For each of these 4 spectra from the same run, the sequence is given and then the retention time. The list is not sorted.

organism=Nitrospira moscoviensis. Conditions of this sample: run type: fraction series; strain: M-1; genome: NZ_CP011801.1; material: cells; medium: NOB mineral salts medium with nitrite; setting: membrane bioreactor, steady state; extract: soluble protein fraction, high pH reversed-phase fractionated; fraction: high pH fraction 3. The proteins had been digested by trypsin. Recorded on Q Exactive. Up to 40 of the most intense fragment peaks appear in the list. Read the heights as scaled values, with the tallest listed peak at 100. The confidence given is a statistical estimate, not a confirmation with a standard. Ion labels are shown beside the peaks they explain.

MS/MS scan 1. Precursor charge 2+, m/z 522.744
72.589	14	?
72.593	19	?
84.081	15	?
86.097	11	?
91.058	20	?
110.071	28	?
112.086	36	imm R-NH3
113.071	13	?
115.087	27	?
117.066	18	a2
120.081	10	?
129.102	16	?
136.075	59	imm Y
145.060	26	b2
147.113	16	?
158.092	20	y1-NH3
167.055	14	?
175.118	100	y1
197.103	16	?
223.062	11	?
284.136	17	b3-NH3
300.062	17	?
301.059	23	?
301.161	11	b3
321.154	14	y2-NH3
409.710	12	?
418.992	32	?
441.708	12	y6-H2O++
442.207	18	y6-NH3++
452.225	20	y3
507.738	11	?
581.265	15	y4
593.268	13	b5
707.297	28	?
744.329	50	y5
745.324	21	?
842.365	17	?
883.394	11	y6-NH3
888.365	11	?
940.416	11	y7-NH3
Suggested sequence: SGRYENYR
Probability: 99%
Elution time: 9.7 minutes

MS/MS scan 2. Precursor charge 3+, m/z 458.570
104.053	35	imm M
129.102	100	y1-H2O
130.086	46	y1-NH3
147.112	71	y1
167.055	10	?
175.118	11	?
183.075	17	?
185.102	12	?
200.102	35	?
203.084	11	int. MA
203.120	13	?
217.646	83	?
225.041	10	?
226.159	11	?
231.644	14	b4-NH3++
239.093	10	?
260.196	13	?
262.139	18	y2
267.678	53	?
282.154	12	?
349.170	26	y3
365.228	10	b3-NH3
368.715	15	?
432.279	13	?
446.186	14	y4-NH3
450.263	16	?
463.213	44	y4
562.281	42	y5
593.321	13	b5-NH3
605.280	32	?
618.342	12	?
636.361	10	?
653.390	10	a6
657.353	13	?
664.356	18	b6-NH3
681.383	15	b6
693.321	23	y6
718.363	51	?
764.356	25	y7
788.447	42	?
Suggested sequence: KRPPMAMVNSDK
Probability: 99%
Further peaks fit a co-eluting peptide: KGLADTALK (2+), giving 260.196 is y2 | 432.279 is y4 | 618.342 is y6 | 657.353 is b7 | 788.447 is y8
Elution time: 14.5 minutes

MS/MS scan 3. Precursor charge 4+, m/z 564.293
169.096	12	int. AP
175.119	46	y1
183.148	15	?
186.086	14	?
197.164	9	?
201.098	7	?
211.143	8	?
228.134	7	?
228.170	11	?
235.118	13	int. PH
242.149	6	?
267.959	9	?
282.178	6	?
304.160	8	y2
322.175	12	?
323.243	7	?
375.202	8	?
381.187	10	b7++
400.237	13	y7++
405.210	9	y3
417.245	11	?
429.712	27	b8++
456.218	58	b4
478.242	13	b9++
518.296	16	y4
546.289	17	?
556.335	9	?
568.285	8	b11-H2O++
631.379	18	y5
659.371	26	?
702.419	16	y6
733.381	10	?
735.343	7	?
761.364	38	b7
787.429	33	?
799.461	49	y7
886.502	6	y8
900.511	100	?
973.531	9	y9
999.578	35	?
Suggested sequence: SPRDPHAPPPTQSSPALLTER
Probability: 99%
Further peaks fit a co-eluting peptide: KVLQLEIER (2+), giving 228.170 is b2 | 417.245 is y3 | 546.289 is y4 | 659.371 is y5 | 787.429 is y6 | 900.511 is y7 | 999.578 is y8
Elution time: 36.1 minutes

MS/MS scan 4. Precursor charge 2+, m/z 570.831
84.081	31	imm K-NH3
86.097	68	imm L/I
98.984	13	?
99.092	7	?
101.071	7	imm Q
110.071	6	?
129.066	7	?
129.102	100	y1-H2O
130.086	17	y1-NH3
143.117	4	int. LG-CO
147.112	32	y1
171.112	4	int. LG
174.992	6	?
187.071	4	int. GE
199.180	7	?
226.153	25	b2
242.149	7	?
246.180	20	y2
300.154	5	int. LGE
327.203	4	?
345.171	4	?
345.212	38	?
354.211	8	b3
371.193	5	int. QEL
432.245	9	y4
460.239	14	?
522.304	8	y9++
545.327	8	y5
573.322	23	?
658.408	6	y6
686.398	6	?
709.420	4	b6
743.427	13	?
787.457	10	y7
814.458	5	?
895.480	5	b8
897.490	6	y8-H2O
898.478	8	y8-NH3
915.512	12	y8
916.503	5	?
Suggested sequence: PKQELLGEVK
Probability: 99%
Elution time: 22.9 minutes